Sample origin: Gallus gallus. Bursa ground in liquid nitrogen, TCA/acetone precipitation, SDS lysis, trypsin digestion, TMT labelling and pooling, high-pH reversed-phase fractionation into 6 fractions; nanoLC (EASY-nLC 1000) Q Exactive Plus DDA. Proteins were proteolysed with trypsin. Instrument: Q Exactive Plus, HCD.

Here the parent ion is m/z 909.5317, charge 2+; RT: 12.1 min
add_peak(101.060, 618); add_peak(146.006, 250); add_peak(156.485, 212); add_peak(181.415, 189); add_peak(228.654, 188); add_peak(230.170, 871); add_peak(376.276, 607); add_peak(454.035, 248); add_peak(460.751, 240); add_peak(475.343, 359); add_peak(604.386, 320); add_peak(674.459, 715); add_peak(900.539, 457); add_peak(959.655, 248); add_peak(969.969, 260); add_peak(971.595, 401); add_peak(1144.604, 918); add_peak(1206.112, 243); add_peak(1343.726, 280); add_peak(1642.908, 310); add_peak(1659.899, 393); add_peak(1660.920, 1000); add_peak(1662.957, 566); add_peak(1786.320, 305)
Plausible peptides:
1. (tmt)-SK(tmt)PAEGGEEVK(tmt) [almost certain]
Calculated monoisotopic mass: 1817.0503 Da
Precursor mass error: -0.8 ppm
Backbone bonds with an ion: 5 of 10
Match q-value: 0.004
Protein's organism: Gallus gallus
Residues the ladder does not order: S1-K2, P3-E5, G6-E8
Interpreted peaks:
ion	m/z
tag ion	230.170
y1	376.276
y2	475.343
y3	604.386
b2	674.459
b5	971.595
y9	1144.604
b9	1343.726